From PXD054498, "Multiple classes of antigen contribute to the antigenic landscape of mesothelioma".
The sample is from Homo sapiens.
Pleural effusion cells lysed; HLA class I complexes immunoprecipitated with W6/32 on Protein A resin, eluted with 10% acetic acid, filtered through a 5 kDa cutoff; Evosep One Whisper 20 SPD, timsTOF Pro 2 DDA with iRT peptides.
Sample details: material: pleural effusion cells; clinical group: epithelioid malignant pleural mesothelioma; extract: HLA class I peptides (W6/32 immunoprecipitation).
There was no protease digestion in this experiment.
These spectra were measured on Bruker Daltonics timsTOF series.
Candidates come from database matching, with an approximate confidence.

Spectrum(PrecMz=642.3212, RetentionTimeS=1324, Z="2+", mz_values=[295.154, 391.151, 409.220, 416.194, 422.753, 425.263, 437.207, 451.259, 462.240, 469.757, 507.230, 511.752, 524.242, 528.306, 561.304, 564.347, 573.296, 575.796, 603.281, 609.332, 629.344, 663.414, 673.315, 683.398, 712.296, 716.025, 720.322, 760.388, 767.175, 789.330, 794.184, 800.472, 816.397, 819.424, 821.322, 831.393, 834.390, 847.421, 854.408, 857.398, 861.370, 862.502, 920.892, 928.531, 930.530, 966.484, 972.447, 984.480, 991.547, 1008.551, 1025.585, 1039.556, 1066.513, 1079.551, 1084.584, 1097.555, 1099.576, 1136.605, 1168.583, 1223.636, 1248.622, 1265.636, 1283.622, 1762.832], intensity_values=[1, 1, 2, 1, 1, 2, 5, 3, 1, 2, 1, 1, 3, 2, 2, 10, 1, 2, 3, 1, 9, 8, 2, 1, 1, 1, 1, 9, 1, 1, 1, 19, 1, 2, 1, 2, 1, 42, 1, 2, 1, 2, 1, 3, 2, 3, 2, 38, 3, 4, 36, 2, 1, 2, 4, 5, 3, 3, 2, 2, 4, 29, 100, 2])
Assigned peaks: [(425.263, "y3"), (629.344, "y5"), (760.388, "y6"), (847.421, "y7"), (984.480, "y8"), (1097.555, "y9"), (1168.583, "y10"), (437.207, "b4"), (524.242, "b5"), (712.296, "b7"), (972.447, "b9"), (295.154, "y2-NH3"), (966.484, "y8-H2O"), (1079.551, "y9-H2O"), (575.796, "y10-H2O^2"), (409.220, "a4"), (1283.622, "prec")]
Peptide matches:
- DAIHSMGFIHR | confident, 99%
Molecular formula: C56H86N18O15S; Calculated mass: 1282.6241 Da; Backbone bonds with an ion: 9 of 10; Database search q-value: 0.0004; Protein: Rho-associated protein kinase 1 (ROCK1, Q13464); Location: 187-197; Neutral mass: 1282.628 Da; Order not shown by the fragments: H10-R11